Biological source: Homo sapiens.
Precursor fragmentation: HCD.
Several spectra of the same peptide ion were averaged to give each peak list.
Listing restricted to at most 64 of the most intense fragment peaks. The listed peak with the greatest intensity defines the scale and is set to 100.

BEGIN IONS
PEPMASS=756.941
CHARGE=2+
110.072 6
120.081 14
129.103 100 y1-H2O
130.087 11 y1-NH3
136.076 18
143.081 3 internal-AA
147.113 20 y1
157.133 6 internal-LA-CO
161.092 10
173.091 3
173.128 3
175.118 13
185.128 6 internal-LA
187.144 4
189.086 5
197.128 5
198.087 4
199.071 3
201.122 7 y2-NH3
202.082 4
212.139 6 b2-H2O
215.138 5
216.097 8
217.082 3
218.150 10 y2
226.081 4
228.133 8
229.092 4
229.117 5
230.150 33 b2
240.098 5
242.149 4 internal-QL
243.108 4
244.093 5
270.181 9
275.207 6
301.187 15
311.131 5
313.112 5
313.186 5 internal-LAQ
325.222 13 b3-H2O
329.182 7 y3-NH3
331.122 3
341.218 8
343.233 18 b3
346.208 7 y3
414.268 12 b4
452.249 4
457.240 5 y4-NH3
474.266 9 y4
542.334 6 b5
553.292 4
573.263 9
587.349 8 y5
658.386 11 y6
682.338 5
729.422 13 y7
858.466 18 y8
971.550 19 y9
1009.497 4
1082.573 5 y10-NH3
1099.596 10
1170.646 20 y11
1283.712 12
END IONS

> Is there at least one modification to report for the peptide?
No, none.

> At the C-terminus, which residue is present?
Lysine, K.

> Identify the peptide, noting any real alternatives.
TKLAQLEAALQQAK
Estimated probability: 99%
Lower-ranked matches: none in contention

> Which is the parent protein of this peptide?
Keratin, type II cytoskeletal 80 (KRT80, Q6KB66), residues 343 to 356.

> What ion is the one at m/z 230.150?
The m/z 230.150 peak is b2, meaning the first 2 residues (TK), charge 1+.

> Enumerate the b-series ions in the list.
b2, b3, b4 and b5.